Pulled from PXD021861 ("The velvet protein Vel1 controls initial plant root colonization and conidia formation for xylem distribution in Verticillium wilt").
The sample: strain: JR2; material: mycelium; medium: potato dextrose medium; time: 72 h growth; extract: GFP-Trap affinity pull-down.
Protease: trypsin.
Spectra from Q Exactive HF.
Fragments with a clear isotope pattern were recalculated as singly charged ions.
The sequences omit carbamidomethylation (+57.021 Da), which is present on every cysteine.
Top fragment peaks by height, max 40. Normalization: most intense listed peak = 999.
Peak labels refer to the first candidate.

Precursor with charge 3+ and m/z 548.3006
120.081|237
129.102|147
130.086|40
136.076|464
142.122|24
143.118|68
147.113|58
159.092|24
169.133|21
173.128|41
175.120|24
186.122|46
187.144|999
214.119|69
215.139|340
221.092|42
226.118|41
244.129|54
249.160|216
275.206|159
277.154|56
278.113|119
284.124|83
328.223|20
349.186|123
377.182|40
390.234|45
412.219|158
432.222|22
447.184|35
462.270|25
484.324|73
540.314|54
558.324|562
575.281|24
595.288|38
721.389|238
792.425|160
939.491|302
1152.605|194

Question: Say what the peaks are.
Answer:
mz,ion
147.11,y1 +K
275.21,y2 +K
390.23,y3 +D
558.32,y5 +PA
721.39,y6 +Y
792.43,y7 +A
939.49,y8 +F
1152.61,y11 +GGV
215.14,b2 +TL
328.22,b3 +L
129.10,y1-H2O
130.09,y1-NH3
540.31,y5-H2O
187.14,a2
214.12,internal GGV
221.09,internal YG
244.13,internal DK
249.16,internal LY-CO
277.15,internal LY
278.11,internal YGG
284.12,internal PAD
377.18,internal YGGV
412.22,internal PADK
120.08,imm. F
136.08,imm. Y

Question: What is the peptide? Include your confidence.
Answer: TLLYGGVFAYPADKK, 0.99

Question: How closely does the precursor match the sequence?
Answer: The calculated m/z is 548.2995, so the error is +2.0 ppm.

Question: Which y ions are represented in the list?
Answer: y1, y2, y3, y5, y6, y7, y8 and y11.

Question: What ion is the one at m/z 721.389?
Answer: m/z 721.389 = y6; the last 6 residues (YPADKK), charge 1+.